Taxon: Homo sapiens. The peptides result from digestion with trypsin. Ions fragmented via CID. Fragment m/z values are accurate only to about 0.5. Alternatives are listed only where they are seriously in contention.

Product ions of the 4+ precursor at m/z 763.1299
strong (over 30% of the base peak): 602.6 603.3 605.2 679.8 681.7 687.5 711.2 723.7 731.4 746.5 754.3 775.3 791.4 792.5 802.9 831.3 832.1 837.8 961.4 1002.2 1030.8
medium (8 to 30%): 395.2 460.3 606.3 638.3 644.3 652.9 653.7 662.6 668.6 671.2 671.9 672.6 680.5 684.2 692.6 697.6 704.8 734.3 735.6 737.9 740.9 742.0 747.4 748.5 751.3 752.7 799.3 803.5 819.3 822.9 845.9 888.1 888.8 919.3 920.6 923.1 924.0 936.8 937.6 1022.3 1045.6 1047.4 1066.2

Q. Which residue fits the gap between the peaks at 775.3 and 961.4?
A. With a residue mass of 186.1, tryptophan (W) matches the gap of 186.1.

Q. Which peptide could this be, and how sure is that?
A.
1) [+229.1629]-TEPM[+15.9949]AWNETADLGLDIGAQGEPLGYR [0.99]

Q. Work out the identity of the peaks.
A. [(605.2, "y5"), (791.4, "y7"), (961.4, "b6"), (792.5, "y7 iso1"), (1002.2, "b16++"), (723.7, "y14++"), (1030.8, "b17++"), (775.3, "b5"), (831.3, "b13++"), (837.8, "y16++"), (1047.4, "y10"), (606.3, "y5 iso1"), (1066.2, "b18++"), (734.3, "y6"), (460.3, "y8++ or b2"), (395.2, "y3"), (919.3, "y8"), (638.3, "y12++"), (888.1, "b14++")]

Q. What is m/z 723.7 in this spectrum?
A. What appears at m/z 723.7 is y14++, namely the last 14 residues (GLDIGAQGEPLGYR), charge 2+.